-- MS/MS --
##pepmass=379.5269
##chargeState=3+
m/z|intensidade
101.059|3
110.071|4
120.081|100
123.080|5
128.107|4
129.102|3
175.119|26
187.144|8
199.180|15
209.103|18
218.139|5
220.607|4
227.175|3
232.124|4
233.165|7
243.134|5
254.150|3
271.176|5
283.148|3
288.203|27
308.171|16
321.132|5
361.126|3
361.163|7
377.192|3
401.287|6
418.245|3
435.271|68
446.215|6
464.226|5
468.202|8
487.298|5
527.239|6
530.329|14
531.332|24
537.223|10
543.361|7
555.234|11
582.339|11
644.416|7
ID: AHVC[Carbamidomethyl]SFFIR
Confidence in the match: very strong, 99%
PTMs: carbamidomethylation on C4 | Formula: C52H77N15O12S | Calculated mass: 1135.5597 Da | Precursor mass error: -0.7 ppm | Intensity explained: 67% | Cleavages seen: 7 of 8 | Precursor neutral mass: 1135.559 Da | Order not shown by the fragments: A1-H2
Peak identities:
imm H: 110.07
imm F: 120.08
y1: 175.12
b2: 209.10
y3(2+): 218.14
y2-17: 271.18
y2: 288.20
b3: 308.17
y3-17: 418.25
y3: 435.27
b4: 468.20
a5: 527.24
b5-18: 537.22
b5: 555.23
y4: 582.34

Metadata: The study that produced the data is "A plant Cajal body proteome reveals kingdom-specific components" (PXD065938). Material from Nicotiana benthamiana was analysed. Conditions of this sample: material: leaf nuclear fractions and isolated Cajal bodies; extract: fluorescence-activated sorted nuclei and particles, crosslink reversed; method: label-free, Orbitrap Exploris 480, top20 HCD; pooled peak list. For digestion, trypsin was used. Charge deconvolution was applied to those fragments whose charge was readable.